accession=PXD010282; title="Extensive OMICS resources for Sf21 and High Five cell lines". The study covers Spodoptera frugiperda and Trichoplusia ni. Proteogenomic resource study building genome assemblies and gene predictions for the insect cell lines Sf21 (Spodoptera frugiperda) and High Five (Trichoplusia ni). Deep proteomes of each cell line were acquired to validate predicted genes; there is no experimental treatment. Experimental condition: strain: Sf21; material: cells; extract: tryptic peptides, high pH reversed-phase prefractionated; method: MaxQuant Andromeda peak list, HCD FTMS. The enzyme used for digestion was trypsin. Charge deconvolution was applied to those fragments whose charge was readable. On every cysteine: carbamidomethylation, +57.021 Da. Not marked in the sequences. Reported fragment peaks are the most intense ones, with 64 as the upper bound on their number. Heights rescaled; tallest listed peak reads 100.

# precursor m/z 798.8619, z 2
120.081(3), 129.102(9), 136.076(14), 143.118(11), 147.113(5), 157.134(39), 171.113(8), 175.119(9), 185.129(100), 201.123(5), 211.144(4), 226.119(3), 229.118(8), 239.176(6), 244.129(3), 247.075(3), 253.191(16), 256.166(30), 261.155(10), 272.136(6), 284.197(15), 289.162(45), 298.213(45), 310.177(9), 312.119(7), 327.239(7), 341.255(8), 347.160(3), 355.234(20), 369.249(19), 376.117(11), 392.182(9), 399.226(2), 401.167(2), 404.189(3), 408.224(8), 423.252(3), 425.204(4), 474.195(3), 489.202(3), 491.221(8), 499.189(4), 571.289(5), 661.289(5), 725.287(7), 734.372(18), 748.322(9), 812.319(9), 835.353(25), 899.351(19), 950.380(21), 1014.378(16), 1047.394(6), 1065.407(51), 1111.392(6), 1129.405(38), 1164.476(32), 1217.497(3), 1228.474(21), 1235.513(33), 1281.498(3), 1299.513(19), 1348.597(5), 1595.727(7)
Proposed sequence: IAIAVDDSSSM[Oxidation]SDNR - near certain, 99%
PTMs: oxidation on M11 | Molecular formula: C62H105N19O28S | Precursor error: -0.3 ppm | Backbone bonds with an ion: 12 of 14 | Neutral mass: 1595.709 Da
Fragment matches:
ion	m/z
b2	185.129
y10-CH4SO	1065.407
y2	289.162
b3	298.213
a2	157.134
y10	1129.405
y12-CH4SO	1235.513
y11-CH4SO	1164.476
AIA internal	256.166
y8-CH4SO	835.353
y9-CH4SO	950.380
y11	1228.474
AIAV internal	355.234
b4	369.249
y8	899.351
y12	1299.513
y9	1014.378
IAV internal	284.197
AV-CO internal	143.118
y1	175.119
y7-CH4SO	748.322
y7	812.319
a4	341.255
y4	491.221
AV internal	171.113
y6	725.287
y10-H2O	1111.392
y2-NH3	272.136
y6-CH4SO	661.289
y13-CH4SO	1348.597
y3	404.189
y12-H2O	1281.498
y4-NH3	474.195
AVDD internal	401.167
IAVD internal	399.226